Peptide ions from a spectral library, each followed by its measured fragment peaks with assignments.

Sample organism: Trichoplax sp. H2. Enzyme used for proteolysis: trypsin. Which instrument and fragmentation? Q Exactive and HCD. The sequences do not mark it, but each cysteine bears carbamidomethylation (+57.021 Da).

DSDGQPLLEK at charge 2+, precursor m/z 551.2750
84.045	195 imm(E-H2O)
84.081	332 imm(K-NH3)
86.097	1000 imm(L/I)
87.056	50
88.040	277 a1
96.754	49
96.759	124
101.071	188 imm(Q)
101.977	40
102.055	62 imm(E)
110.072	172
120.081	323
129.103	338 y1-H2O
130.050	48
130.086	215 y1-NH3
136.076	387
139.050	54
147.113	331 y1
158.092	106
159.092	199
171.113	72
173.128	69
175.071	555 a2
175.119	267
183.149	76
185.056	217 b2-H2O
186.087	207
199.180	64
201.123	399
203.066	210 b2
211.144	163
215.139	48
229.119	598
240.134	59
243.109	71
243.133	44
244.063	40
258.122	84
258.145	73 y2-H2O
276.156	97 y2
294.181	200
300.083	60 b3-H2O
309.046	46
310.100	52
333.192	97
342.202	101
377.186	55
389.239	65 y3
453.274	56
599.378	522 y5
632.348	52
637.804	49
647.309	370
760.392	278
784.453	62 y7
873.466	170
1105.365	57
P(correct): 99%

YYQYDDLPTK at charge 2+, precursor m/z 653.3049
96.758	90
97.606	22
101.071	147 imm(Q)
110.072	20
120.081	36
129.102	125 y1-H2O
130.087	28 y1-NH3
135.006	20
136.075	1000 imm(Y)
141.066	29
147.113	77 y1
149.045	27
151.290	20
153.482	22
159.076	44
171.113	29
175.119	78
183.149	162 internal LP-CO
187.071	48
199.181	47
201.123	44
205.379	23
211.144	152 internal LP
216.095	23
261.153	26
285.008	25
297.110	28
299.062	38
299.139	507 a2
327.133	33 b2
345.212	367 y3
355.069	223
409.219	27
415.036	30
458.296	92 y4
468.271	31
481.235	34 y8-H2O^2+
481.737	38 y8-H2O^2+ M+1
505.155	28
540.301	22
574.313	23
621.695	22
668.361	30
818.412	47
833.904	30
851.418	165 y7
887.478	26
910.431	31
961.453	39 y8-H2O
962.447	42 y8-NH3
979.469	136 y8
980.486	34
981.478	49
1036.419	26
1094.590	25
P(correct): 99%